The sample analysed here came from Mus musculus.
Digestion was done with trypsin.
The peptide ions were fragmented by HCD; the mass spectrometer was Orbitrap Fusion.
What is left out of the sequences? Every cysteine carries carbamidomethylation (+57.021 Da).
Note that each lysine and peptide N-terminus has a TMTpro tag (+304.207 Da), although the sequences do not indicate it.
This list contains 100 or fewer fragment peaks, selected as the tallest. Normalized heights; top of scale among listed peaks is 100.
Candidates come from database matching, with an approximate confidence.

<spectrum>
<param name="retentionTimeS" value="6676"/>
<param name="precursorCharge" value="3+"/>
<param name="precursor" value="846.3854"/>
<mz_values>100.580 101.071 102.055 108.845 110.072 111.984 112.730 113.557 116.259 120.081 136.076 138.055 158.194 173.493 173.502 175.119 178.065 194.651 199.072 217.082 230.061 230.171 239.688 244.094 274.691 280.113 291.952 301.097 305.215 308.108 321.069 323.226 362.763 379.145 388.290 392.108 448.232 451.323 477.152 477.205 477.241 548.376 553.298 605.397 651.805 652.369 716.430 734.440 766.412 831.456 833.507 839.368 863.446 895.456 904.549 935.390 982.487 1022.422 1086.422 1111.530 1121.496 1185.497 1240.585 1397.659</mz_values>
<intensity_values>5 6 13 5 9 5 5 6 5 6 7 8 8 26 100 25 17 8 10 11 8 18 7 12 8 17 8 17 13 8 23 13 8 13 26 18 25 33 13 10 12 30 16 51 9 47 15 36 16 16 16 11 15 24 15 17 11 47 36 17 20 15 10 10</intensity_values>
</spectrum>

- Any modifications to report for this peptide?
  Yes (oxidation on M1 and oxidation on M14).

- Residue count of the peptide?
  A total of 19 residues.

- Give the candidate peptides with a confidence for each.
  {"M(ox)TVNESEQLVSCSM(ox)DDTVR": 0.99}

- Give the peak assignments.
  101.07 is Imm-Q, 102.06 is Imm-E, 175.12 is y1, 305.22 is cleaved tag, 553.30 is b2, 652.37 is b3, 766.41 is b4, 831.46 is b5-64, 839.37 is y7, 895.46 is b5, 935.39 is y8-64, 982.49 is b6, 1022.42 is y9-64, 1086.42 is y9, 1111.53 is b7, 1121.50 is y10-64, 1185.50 is y10

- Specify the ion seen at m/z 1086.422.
  That peak, m/z 1086.422, is y9: the last 9 residues (SCSMDDTVR), charge 1+.

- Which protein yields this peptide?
  WD repeat-containing protein 1 (Wdr1, O88342), residues 371 to 389.

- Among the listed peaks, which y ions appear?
  y1, y7, y9 and y10.